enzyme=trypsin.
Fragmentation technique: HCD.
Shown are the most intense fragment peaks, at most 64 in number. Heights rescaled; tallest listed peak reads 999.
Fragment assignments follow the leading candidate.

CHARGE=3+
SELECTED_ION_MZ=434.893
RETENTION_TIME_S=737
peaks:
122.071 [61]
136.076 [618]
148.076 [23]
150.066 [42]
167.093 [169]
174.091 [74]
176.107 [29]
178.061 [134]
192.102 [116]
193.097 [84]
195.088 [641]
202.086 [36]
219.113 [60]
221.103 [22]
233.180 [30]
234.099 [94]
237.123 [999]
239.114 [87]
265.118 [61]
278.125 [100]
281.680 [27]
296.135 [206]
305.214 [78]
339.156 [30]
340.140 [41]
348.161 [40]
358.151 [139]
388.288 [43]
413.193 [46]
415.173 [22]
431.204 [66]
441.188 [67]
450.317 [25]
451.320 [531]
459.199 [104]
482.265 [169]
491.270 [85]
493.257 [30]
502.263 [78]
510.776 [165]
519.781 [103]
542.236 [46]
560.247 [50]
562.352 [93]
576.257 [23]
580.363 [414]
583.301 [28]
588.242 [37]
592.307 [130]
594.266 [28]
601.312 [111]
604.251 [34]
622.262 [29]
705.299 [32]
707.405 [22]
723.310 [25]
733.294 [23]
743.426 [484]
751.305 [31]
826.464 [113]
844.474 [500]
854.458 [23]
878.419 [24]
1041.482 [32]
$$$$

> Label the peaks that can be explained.
451.32,y1 +K(+304.21)
580.36,y2 +E
743.43,y3 +Y
844.47,y4 +T
491.27,y5^2 +H
519.78,y6^2 +G
601.31,y7^2 +Y
265.12,b2 +TY
459.20,b4 +GH
560.25,b5 +T
723.31,b6 +Y
562.35,y2-H2O
281.68,y2-H2O^2
826.46,y4-H2O
482.27,y5-H2O^2
510.78,y6-H2O^2
592.31,y7-H2O^2
441.19,b4-H2O
542.24,b5-H2O
705.30,b6-H2O
237.12,a2
431.20,a4
167.09,internal GH-CO
195.09,internal GH
221.10,internal HT-H2O
239.11,internal HT
278.13,internal GHT-H2O
296.14,internal GHT
358.15,internal YGH
136.08,Y immonium
305.21,whole tag

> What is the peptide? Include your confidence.
TYGHTYEK(+304.21) (confidence 99%)